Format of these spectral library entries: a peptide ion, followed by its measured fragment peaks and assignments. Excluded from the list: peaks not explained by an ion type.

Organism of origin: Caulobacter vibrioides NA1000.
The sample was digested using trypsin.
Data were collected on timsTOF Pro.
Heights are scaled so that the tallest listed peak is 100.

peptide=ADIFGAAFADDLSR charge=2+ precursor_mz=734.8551
m/z:1022.4872 | abundance:100.00 | annotation:y10
m/z:823.3946 | abundance:81.25 | annotation:y7
m/z:676.3257 | abundance:76.66 | annotation:y6
m/z:1169.5593 | abundance:76.61 | annotation:y11
m/z:894.4345 | abundance:66.36 | annotation:y8
m/z:300.1522 | abundance:28.64 | annotation:b3
m/z:965.4639 | abundance:28.56 | annotation:y9
m/z:575.2801 | abundance:27.93 | annotation:b6
m/z:646.3184 | abundance:25.78 | annotation:b7
m/z:490.2628 | abundance:22.38 | annotation:y4
m/z:605.2894 | abundance:18.41 | annotation:y5
m/z:503.2391 | abundance:14.45 | annotation:y10-NH3++
m/z:547.2844 | abundance:13.12 | annotation:a6
m/z:793.3866 | abundance:10.86 | annotation:b8
m/z:447.2278 | abundance:10.74 | annotation:b4
m/z:375.2301 | abundance:10.68 | annotation:y3
m/z:389.2197 | abundance:10.55 | annotation:internal-IFGA
m/z:618.3246 | abundance:9.09 | annotation:a7
m/z:272.1600 | abundance:8.76 | annotation:a3
m/z:347.1713 | abundance:8.07 | annotation:internal-FGAA
m/z:1282.6505 | abundance:7.92 | annotation:y12
m/z:276.1343 | abundance:7.17 | annotation:internal-FGA
m/z:334.1386 | abundance:6.22 | annotation:internal-FAD
m/z:557.2643 | abundance:5.42 | annotation:b6-H2O
m/z:658.3119 | abundance:4.54 | annotation:y6-H2O
m/z:449.1664 | abundance:4.20 | annotation:internal-FADD
ID confidence: 0.99

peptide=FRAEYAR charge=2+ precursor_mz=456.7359
m/z:912.4672 | abundance:100.00 | annotation:parent
m/z:609.2982 | abundance:27.56 | annotation:y5
m/z:748.3741 | abundance:12.90 | annotation:y6-NH3
m/z:639.3269 | abundance:12.61 | annotation:a5
m/z:409.2189 | abundance:9.44 | annotation:y3
m/z:538.2601 | abundance:4.97 | annotation:y4
m/z:504.2633 | abundance:4.68 | annotation:b4
m/z:667.3171 | abundance:3.93 | annotation:b5
m/z:738.3687 | abundance:3.55 | annotation:b6
m/z:246.1590 | abundance:3.13 | annotation:y2
m/z:476.2670 | abundance:3.13 | annotation:a4
m/z:487.2311 | abundance:2.88 | annotation:b4-NH3
m/z:383.2069 | abundance:2.51 | annotation:y6++
m/z:447.7311 | abundance:2.05 | annotation:parent-H2O++
ID confidence: 0.99

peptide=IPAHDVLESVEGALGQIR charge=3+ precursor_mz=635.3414
m/z:714.4244 | abundance:100.00 | annotation:y7
m/z:473.2812 | abundance:99.61 | annotation:y4
m/z:843.4673 | abundance:74.32 | annotation:y8
m/z:586.3643 | abundance:55.22 | annotation:y5
m/z:875.4625 | abundance:38.67 | annotation:b8
m/z:944.4755 | abundance:24.30 | annotation:b9-H2O
m/z:657.4006 | abundance:24.10 | annotation:y6
m/z:633.3338 | abundance:21.66 | annotation:b6
m/z:746.4107 | abundance:19.21 | annotation:b7
m/z:962.4885 | abundance:16.71 | annotation:b9
m/z:942.5247 | abundance:10.83 | annotation:y9
m/z:416.2630 | abundance:9.78 | annotation:y3
m/z:624.3168 | abundance:8.23 | annotation:b12++
m/z:825.4568 | abundance:8.14 | annotation:y8-H2O
m/z:1043.5620 | abundance:6.09 | annotation:b10-H2O
m/z:421.1819 | abundance:4.89 | annotation:internal-PAHD
m/z:522.2845 | abundance:4.89 | annotation:b10-H2O++
m/z:419.2382 | abundance:4.44 | annotation:b4
m/z:1061.5671 | abundance:3.49 | annotation:b10
m/z:267.6375 | abundance:3.44 | annotation:b5++
ID confidence: 0.90